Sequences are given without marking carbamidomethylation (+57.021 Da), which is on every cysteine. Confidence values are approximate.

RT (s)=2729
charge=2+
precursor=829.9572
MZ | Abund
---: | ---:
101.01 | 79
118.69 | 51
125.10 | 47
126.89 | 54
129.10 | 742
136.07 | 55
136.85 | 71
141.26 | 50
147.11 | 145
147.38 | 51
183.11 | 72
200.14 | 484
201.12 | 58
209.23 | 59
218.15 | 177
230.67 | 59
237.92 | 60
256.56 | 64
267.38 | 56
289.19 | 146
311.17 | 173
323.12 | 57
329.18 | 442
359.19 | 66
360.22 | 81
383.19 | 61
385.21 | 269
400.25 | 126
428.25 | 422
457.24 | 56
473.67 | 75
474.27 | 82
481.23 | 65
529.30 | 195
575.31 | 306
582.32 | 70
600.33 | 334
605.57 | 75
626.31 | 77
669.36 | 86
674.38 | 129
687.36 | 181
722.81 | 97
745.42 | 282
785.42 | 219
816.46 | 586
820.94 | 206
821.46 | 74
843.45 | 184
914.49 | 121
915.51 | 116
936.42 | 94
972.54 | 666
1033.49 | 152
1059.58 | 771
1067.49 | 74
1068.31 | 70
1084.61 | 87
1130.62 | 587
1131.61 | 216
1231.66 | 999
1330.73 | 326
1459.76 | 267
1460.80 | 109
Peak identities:
147.11	y1 +K
218.15	y2 +A
289.19	y3 +A
360.22	y4 +A
474.27	y5 +N
575.31	y6 +T
674.38	y7 +V
745.42	y8 +A
816.46	y9 +A
972.54	y11 +GV
1059.58	y12 +S
1130.62	y13 +A
1231.66	y14 +T
1330.73	y15 +V
1459.76	y16 +E
200.14	b2 +AK
329.18	b3 +E
428.25	b4 +V
529.30	b5 +T
600.33	b6 +A
687.36	b7 +S
843.45	b9 +GV
914.49	b10 +A
1084.61	b12 +AV
129.10	y1-H2O
201.12	y2-NH3
457.24	y5-NH3
183.11	b2-NH3
311.17	b3-H2O
582.32	b6-H2O
669.36	b7-H2O
400.25	a4
820.94	prec-H2O 2+
Proposed sequence: AKEVTASGVAAVTNAAAK, probability 99%
Share of listed intensity explained: 78%; Cleavages seen: 15 of 17; From protein: CRAL-TRIO domain-containing protein (AXG93_725s1190, A0A176WE05); Protein's organism: Marchantia polymorpha; Neutral mass: 1657.900 Da; Order not fixed by the main ion series: A1-K2, G8-V9

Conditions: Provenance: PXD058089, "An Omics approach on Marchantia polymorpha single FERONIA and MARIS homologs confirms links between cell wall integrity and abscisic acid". The sample was sourced from Marchantia polymorpha. Experimental condition: run type: fraction series; material: thallus with rhizoids; pooled conditions: Tak-1, Tak-2, Mpfer-1, Mpmri-1; extract: strong cation exchange fractionation; fraction: SCX fraction 5. The sample was digested using trypsin. Mass spectrometer Q Exactive Plus, fragmentation HCD.